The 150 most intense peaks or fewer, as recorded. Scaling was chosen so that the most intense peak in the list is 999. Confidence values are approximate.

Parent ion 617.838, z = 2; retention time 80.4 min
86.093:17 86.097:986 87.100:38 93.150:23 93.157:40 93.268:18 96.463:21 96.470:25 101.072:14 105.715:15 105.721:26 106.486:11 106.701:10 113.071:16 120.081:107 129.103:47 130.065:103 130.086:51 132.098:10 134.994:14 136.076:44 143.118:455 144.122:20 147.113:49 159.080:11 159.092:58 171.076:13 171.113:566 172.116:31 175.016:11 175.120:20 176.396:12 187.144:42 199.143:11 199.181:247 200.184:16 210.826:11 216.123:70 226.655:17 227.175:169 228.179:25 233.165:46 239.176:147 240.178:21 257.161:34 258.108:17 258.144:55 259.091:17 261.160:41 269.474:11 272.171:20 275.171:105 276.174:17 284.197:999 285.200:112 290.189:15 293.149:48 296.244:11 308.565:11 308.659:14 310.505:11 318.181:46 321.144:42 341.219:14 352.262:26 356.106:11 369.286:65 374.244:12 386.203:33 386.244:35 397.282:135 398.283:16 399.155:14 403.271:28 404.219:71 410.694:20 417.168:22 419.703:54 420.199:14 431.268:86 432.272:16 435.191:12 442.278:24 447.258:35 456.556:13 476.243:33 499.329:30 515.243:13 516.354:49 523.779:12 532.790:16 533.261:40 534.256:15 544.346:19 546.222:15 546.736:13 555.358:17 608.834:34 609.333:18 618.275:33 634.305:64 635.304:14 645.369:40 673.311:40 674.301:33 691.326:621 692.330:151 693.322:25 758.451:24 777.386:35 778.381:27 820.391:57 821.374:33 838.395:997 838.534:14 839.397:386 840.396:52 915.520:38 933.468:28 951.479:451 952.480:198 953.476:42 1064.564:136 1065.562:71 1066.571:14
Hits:
1. GILLFGTEEQK (prob. 99%)
Mods: none
Theoretical neutral mass: 1233.6605 Da
Intensity explained: 84%
Protein: Very long-chain specific acyl-CoA dehydrogenase, mitochondrial (WBGene00097366, A0A2A6CW73)
Position in protein: 162-172
Protein's organism: Pristionchus pacificus
Assignments: 147.11 y1, 275.17 y2, 404.22 y3, 533.26 y4, 634.31 y5, 691.33 y6, 838.40 y7, 419.70 y7 2+, 951.48 y8, 476.24 y8 2+, 1064.56 y9, 532.79 y9 2+, 171.11 b2, 284.20 b3, 397.28 b4, 544.35 b5, 129.10 y1-H2O, 130.09 y1-NH3, 257.16 y2-H2O, 258.14 y2-NH3, 386.20 y3-H2O, 515.24 y4-H2O, 673.31 y6-H2O, 674.30 y6-NH3, 820.39 y7-H2O, 821.37 y7-NH3, 410.69 y7-H2O 2+, 933.47 y8-H2O, 523.78 y9-H2O 2+, 143.12 a2, 369.29 a4, 516.35 a5, 608.83 precursor-H2O 2+, 199.18 int(IL-CO), 227.18 int(IL), 233.17 int(LF-CO), 258.11 int(EQ), 259.09 int(EE), 261.16 int(LF), 318.18 int(LFG), 374.24 int(LLF), 431.27 int(LLFG), 435.19 int(FGTE), 86.10 imm L/I, 101.07 imm Q, 120.08 imm F, 87.10 imm L/I M+1, 144.12 a2 M+1, 172.12 b2 M+1, 200.18 int(IL-CO) M+1, 228.18 int(IL) M+1, 276.17 y2 M+1, 285.20 b3 M+1, 398.28 b4 M+1, 432.27 int(LLFG) M+1, 609.33 precursor-H2O 2+ M+1, 635.30 y5 M+1, 692.33 y6 M+1, 839.40 y7 M+1, 840.40 y7 M+2, 952.48 y8 M+1, 953.48 y8 M+2, 1065.56 y9 M+1, 1066.57 y9 M+2

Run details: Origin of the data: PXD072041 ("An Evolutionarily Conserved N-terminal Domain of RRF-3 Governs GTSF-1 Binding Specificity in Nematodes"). The study's record names Caenorhabditis briggsae and Pristionchus pacificus. Protein cleavage by trypsin. Fragmentation by HCD; spectra measured on Q Exactive Plus.